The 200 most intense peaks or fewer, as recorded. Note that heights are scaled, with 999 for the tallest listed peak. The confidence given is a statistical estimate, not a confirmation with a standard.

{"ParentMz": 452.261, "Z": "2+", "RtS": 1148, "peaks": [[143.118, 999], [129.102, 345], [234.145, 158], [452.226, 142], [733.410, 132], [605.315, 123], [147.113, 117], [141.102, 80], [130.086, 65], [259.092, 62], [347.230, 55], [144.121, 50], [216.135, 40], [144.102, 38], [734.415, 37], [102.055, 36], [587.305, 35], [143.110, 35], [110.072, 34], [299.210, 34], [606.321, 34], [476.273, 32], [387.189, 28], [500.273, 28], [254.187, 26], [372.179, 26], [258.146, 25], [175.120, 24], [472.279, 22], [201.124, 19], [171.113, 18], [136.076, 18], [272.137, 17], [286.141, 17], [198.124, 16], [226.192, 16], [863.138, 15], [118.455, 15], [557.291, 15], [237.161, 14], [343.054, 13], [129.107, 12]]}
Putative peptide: (cam)-LKEEISK (90%)
Monoisotopic mass: 902.5073 Da
Cleavages seen: 6 of 6
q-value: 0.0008
Precursor neutral mass: 902.507 Da
Fragment assignments: 102.055 imm E, 129.102 y1-H2O, 130.086 y1-NH3, 143.118 a1, 144.121 a1 iso1, 147.113 y1, 171.113 b1, 201.124 int. IS, 216.135 y2-H2O, 234.145 y2, 258.146 int. KE, 259.092 int. EE, 299.210 b2, 347.230 y3, 372.179 int. EEI, 387.189 int. KEE, 476.273 y4, 500.273 int. KEEI, 557.291 b4, 587.305 y5-H2O, 605.315 y5, 606.321 y5 iso1, 733.410 y6, 734.415 y6 iso1

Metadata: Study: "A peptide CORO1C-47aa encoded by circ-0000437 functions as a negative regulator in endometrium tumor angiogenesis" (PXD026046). The specimen is from Homo sapiens. Recorded for this sample: strain: Ishikawa; material: cells; treatment: anti-HA immunoprecipitation. Proteins were subjected to digestion with trypsin. The fragmentation method was HCD, and the measurements were made on LTQ Orbitrap Elite.